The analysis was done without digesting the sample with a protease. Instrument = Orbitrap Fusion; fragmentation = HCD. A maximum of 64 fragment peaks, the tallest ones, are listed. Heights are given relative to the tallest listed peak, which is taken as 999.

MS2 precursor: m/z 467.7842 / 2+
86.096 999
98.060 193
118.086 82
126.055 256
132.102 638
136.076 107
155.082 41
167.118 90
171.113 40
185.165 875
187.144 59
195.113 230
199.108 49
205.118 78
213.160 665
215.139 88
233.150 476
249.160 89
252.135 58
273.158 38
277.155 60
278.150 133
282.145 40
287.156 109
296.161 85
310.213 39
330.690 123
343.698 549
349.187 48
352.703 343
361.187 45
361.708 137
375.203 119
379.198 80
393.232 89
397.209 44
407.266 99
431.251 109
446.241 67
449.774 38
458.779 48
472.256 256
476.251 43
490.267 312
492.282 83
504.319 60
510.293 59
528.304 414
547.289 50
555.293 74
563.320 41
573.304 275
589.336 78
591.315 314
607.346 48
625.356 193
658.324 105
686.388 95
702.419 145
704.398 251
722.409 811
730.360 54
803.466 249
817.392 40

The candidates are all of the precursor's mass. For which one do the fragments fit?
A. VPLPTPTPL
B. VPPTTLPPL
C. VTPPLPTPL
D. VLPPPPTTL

The answer is D. The matched b and y ions number 6 for A, 2 for B, 2 for C and 12 for D.

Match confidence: very high, 99%
Ion assignments:
mz,ion
86.096,immonium L/I
132.102,y1
167.118,int. PP-28
171.113,int. PT-28
185.165,a2
195.113,int. PP
199.108,int. PT
213.160,b2
215.139,y2-18
233.150,y2
278.150,int. PPT-18
296.161,int. PPT
310.213,b3
397.209,int. PPTT
407.266,b4
431.251,y4
458.779,p-18^2
490.267,int. PPPPT
504.319,b5
510.293,y5-18
528.304,y5
591.315,int. PPPPTT
607.346,y6-18
625.356,y6
702.419,b7
704.398,y7-18
722.409,y7
803.466,b8